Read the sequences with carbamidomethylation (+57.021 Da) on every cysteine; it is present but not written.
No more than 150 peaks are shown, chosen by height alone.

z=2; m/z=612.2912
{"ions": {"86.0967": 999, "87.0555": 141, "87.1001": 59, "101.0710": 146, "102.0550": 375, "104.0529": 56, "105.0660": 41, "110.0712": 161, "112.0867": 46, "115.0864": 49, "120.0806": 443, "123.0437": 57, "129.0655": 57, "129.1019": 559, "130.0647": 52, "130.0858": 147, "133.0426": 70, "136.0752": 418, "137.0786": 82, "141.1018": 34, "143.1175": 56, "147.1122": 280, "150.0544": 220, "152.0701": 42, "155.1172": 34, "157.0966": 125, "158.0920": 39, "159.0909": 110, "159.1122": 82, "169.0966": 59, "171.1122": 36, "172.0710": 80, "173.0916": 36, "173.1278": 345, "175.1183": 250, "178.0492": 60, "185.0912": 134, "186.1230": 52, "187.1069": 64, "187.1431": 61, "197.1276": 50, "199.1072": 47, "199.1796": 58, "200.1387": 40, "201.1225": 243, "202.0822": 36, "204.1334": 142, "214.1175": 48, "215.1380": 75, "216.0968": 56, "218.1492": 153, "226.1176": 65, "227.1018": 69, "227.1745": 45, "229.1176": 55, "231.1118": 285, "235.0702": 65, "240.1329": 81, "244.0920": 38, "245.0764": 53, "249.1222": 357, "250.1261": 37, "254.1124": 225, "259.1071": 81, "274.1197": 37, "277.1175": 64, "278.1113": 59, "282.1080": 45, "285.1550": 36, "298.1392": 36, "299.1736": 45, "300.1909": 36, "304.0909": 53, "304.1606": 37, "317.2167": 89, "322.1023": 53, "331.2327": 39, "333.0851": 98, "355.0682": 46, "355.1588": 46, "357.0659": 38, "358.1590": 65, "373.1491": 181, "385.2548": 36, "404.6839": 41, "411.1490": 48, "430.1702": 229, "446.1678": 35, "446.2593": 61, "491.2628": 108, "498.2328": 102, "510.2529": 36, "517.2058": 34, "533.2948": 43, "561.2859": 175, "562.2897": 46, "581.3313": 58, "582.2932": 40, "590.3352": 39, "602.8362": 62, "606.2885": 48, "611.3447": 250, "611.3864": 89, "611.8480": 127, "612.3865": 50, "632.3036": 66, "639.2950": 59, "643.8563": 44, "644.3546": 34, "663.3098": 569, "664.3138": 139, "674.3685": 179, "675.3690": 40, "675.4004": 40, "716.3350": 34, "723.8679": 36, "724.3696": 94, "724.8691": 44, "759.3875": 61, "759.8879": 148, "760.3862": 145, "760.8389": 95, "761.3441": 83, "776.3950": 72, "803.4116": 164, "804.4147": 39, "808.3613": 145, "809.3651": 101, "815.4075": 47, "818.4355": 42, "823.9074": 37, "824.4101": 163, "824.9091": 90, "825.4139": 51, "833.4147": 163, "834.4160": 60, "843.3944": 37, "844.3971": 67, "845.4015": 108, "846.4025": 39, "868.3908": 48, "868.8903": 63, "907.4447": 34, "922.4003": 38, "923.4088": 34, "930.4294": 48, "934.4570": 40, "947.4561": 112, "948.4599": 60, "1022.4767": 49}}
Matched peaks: 147.11 y(1) +K | 218.15 y(2) +A | 331.23 y(3) +L | 491.26 y(4) +C | 606.29 y(5) +D | 663.31 y(6) +G | 776.40 y(7) +L | 833.41 y(8) +G | 947.46 y(9) +N | 277.12 b(2) +EF | 129.10 y(1)-H2O | 130.09 y(1)-NH3 | 200.14 y(2)-H2O | 201.12 y(2)-NH3 | 815.41 y(8)-H2O | 930.43 y(9)-NH3 | 259.11 b(2)-H2O | 373.15 b(3)-H2O | 430.17 b(4)-H2O | 102.06 a(1) | 249.12 a(2) | 285.16 int. NGL | 333.09 int. GDC | 446.17 int. LGDC | 86.10 immonium L/I | 87.06 immonium N | 120.08 immonium F | 133.04 immonium C(cam) | 87.10 immonium L/I 13C | 250.13 a(2) 13C | 664.31 y(6) 13C | 834.42 y(8) 13C | 948.46 y(9) 13C
ID: EFNGLGDCLAK
Match probability: 99%
Calculated monoisotopic mass: 1222.5652 Da
Precursor mass error: +2.1 ppm
Intensity explained: 40%
Bonds covered: 9 of 10

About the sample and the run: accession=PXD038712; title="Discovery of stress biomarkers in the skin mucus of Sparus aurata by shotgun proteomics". The sample material stems from Sparus aurata. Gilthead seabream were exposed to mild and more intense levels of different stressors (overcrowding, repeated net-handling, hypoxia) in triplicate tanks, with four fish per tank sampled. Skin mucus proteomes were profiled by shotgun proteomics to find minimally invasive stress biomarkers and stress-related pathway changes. Conditions of this sample: material: skin mucus; treatment: hypoxia. enzyme=trypsin. These spectra were measured on Q Exactive.